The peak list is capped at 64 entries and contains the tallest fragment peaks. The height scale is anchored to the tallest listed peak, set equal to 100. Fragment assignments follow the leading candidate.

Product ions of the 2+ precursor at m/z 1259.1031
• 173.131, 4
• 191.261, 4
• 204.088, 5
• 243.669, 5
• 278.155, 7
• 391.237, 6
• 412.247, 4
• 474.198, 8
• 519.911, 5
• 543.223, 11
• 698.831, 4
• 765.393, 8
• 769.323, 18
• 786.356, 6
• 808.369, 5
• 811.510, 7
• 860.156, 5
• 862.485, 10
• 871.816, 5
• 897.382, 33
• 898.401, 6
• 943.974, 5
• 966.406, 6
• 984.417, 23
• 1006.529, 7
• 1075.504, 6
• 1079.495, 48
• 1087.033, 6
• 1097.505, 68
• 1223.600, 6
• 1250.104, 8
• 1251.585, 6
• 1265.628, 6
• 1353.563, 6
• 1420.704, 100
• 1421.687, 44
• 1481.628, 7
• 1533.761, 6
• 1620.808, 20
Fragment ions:
- 278.16: y2+
- 391.24: y3+
- 474.20: b4+
- 543.22: b5-H2O+
- 698.83: b13++
- 765.39: y6+
- 769.32: b7+
- 897.38: b8+
- 966.41: b9-H2O+
- 984.42: b9+
- 1006.53: y8+
- 1079.50: b10-H2O+
- 1097.51: b10+
- 1250.10: p-H2O++
- 1420.70: y12+
- 1533.76: y13+
- 1620.81: y14+
Peptide call: (-17.03)-QYQASAHQSIPAMDQLSTWLMK 90%
Calculated monoisotopic mass: 2516.1828 Da
Precursor error: +3.5 ppm
Share of listed intensity explained: 70%
Backbone bonds with an ion: 10 of 21
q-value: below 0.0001
Protein's organism: Mus musculus
Observed mass: 2516.192 Da

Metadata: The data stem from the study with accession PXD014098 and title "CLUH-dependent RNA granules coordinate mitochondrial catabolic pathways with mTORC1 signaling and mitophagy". The material is from Mus musculus. Experimental condition: material: primary hepatocytes; genotype: liver-specific Cluh knockout. The protein sample was treated with trypsin for digestion. Acquisition details: instrument Q Exactive, fragmentation HCD.